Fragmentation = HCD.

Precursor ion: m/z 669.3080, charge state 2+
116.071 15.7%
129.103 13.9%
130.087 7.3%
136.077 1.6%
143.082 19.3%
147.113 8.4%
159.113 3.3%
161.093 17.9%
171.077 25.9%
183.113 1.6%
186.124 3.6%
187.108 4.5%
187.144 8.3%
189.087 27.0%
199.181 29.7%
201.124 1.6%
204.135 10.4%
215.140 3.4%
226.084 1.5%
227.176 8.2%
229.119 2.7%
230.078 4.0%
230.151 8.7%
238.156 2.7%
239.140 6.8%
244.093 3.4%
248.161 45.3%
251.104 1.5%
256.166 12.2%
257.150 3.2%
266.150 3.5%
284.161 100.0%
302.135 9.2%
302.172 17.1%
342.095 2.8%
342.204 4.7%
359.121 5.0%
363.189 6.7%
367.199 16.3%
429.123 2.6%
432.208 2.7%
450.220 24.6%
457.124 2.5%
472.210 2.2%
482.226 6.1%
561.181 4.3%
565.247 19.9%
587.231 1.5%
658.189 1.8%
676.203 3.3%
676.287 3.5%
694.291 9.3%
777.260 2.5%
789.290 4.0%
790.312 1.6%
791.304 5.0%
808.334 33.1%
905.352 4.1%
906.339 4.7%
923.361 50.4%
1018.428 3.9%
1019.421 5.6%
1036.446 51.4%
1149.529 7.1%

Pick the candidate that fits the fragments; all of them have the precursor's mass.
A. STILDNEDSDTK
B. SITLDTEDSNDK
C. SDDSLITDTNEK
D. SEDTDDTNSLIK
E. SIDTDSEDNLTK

It's A: STILDNEDSDTK.

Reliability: 99%
Explained peaks:
284.16: b3-H2O
1036.45: y9
923.36: y8
248.16: y2
808.33: y7
199.18: internal-IL-CO
189.09: b2
171.08: b2-H2O
450.22: y4
565.25: y5
161.09: a2
302.17: b3
129.10: y1-H2O
694.29: y6
230.15: y2-H2O
147.11: y1
187.14: internal-TI-CO
227.18: internal-IL
130.09: y1-NH3
1149.53: y10
363.19: y3
1019.42: y9-NH3
791.30: y7-NH3
359.12: internal-DNE
906.34: y8-NH3
342.20: internal-ILD
905.35: y8-H2O
230.08: internal-DN
1018.43: y9-H2O
676.29: y6-H2O
244.09: internal-NE
215.14: internal-TI
229.12: internal-LD
432.21: y4-H2O
201.12: internal-LD-CO
226.08: internal-NE-H2O